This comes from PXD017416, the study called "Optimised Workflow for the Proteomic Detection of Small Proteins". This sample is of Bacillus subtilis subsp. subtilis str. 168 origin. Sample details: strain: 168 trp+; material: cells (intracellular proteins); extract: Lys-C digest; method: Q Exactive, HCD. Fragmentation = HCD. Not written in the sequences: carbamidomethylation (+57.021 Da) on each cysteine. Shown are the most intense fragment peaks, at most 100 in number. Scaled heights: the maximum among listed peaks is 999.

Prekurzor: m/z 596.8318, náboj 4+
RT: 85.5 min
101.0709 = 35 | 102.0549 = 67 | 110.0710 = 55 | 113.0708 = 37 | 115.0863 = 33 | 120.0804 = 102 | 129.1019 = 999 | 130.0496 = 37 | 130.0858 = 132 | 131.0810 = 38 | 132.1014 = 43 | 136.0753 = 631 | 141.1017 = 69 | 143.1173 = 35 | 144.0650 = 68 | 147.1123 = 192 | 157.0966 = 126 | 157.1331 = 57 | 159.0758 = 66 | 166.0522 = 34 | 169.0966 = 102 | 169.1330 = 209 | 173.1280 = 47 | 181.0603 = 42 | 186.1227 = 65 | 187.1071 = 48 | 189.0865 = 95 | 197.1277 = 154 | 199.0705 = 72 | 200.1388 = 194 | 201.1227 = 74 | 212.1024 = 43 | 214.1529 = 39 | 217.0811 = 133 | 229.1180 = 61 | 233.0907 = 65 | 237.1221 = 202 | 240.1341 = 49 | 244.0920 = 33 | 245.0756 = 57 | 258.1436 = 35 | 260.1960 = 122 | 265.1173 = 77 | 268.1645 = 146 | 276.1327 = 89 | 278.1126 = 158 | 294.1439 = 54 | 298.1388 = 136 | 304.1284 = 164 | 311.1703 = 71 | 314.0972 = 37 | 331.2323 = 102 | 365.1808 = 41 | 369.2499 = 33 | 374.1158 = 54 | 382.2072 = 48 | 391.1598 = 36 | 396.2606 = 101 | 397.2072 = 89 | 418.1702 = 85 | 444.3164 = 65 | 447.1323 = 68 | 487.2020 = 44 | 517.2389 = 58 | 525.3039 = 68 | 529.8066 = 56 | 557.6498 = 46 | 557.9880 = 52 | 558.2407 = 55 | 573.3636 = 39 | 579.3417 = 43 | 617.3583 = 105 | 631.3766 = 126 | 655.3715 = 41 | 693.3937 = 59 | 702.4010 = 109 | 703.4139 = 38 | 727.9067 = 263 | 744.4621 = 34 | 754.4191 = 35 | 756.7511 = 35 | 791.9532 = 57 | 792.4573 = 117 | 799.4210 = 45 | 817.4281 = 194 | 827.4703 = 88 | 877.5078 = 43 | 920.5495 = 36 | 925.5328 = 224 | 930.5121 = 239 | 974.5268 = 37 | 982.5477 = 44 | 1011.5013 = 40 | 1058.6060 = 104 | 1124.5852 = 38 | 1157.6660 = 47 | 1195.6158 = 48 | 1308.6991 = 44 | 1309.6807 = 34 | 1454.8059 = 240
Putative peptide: VGTYNPVAKPAEVKIDEELALK [99%]
PTMs: none | Elemental formula: C108H178N26O34 | Calculated mass: 2383.2999 Da | Explained intensity: 71% | From protein: Small ribosomal subunit protein bS16 (rpsP, P21474) | Residues: 37-58 | Specificity: one end was not made by the enzyme | Stretches of unproven order: V1-G2, P6-V7, K9-E12
Fragment matches:
147.1123: y1
260.1960: y2
331.2323: y3
444.3164: y4
573.3636: y5
702.4010: y6
817.4281: y7
1058.6060: y9
529.8066: y9^2+
1157.6660: y10
579.3417: y10^2+
791.9532: y14^2+
827.4703: y15^2+
925.5328: y17^2+
617.3583: y17^3+
982.5477: y18^2+
655.3715: y18^3+
157.0966: b2
258.1436: b3
1454.8059: b14
727.9067: b14^2+
130.0858: y1-NH3
799.4210: y7-H2O
240.1341: b3-H2O
517.2389: b5-H2O
1308.6991: b13-H2O
1309.6807: b13-NH3
129.1019: a2
131.0810: int. GT-CO
141.1017: int. PA-CO
159.0758: int. GT
169.0966: int. PA
169.1330: int. PV-CO
197.1277: int. PV
200.1388: int. AK
201.1227: int. EV-CO
212.1024: int. NP
217.0811: int. DE-CO
229.1180: int. EV
237.1221: int. TY-CO
245.0756: int. DE
265.1173: int. TY
268.1645: int. PVA
278.1126: int. YN
298.1388: int. PAE
311.1703: int. NPV
374.1158: int. DEE
382.2072: int. NPVA
396.2606: int. PVAK
397.2072: int. PAEV
487.2020: int. IDEE
525.3039: int. PAEVK
102.0549: E immonium
136.0753: Y immonium